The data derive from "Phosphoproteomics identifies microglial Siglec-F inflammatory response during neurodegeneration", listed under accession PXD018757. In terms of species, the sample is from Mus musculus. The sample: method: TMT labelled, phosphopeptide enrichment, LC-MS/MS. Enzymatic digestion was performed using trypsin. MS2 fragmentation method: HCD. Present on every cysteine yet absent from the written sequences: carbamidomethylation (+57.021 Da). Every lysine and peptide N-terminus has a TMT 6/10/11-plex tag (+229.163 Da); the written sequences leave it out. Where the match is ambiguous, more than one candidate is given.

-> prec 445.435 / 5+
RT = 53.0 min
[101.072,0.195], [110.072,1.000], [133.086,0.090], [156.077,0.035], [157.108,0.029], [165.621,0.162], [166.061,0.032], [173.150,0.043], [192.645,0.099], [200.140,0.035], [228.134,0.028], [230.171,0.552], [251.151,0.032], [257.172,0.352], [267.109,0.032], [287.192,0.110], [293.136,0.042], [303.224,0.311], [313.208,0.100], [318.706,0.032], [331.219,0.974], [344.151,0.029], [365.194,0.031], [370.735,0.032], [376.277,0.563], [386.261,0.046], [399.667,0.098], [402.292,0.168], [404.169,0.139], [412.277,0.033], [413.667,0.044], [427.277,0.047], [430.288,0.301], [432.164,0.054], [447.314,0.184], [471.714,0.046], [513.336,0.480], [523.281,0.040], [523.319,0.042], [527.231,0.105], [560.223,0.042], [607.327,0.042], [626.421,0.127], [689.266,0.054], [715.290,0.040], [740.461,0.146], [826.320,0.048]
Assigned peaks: y1 = 376.277, y2 = 513.336, y2++ = 257.172, y3 = 626.421, y4 = 740.461, y4++ = 370.735, y5++ = 427.277, b1 = 331.219, b2 = 430.288, b2-H2O = 412.277, a1 = 303.224, a2 = 402.292, int. VQ-CO = 200.140, int. VQ = 228.134, int. HI = 251.151, int. EH = 267.109, int. HIN = 365.194, Q immonium = 101.072, H immonium = 110.072, cleaved tag = 230.171
Potential peptides:
* TVQGS(ph)GHQEHINIHK | 99%
PTMs: phosphorylation on S5
Chemical formula: C87[13C]8H154N27[15N]2O30P
Cleavages seen: 7 of 14
Order not shown by the fragments: Q3-H10